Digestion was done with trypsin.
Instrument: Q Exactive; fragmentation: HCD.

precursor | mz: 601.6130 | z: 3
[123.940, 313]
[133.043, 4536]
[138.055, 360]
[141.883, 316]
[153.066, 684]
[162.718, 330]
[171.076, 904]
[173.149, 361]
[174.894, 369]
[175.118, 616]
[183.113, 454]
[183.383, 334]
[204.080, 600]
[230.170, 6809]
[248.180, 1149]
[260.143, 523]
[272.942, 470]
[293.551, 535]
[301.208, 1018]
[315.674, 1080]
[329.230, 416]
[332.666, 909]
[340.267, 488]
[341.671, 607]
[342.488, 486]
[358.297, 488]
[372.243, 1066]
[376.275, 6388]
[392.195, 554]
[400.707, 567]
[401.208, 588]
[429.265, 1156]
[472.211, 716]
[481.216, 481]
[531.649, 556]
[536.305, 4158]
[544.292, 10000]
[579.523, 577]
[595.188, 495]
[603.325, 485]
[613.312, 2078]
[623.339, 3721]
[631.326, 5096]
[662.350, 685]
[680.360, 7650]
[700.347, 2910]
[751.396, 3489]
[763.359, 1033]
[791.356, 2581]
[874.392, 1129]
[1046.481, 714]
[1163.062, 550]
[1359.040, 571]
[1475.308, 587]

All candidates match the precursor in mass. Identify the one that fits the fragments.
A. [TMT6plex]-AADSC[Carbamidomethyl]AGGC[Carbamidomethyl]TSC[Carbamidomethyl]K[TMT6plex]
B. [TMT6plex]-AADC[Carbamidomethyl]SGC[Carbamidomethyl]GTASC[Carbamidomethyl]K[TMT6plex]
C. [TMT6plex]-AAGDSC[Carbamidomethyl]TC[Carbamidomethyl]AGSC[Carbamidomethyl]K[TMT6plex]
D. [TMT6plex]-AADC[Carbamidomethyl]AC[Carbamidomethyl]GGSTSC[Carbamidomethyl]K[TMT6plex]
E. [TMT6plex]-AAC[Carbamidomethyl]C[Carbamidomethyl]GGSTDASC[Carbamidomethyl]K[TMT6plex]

Option C.

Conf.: 0.99
Peak annotations: b4 (544.292), y4 (680.360), intact tag (230.170), y1 (376.275), b5 (631.326), immonium C(cam) (133.043), y2 (536.305), y3 (623.339), y5 (751.396), b6 (791.356), b5-H2O (613.312), b3 (429.265), b7-H2O (874.392), b2 (372.243), a6 (763.359), b1 (301.208), y4-H2O (662.350), y2-NH3²⁺ (260.143), a5 (603.325)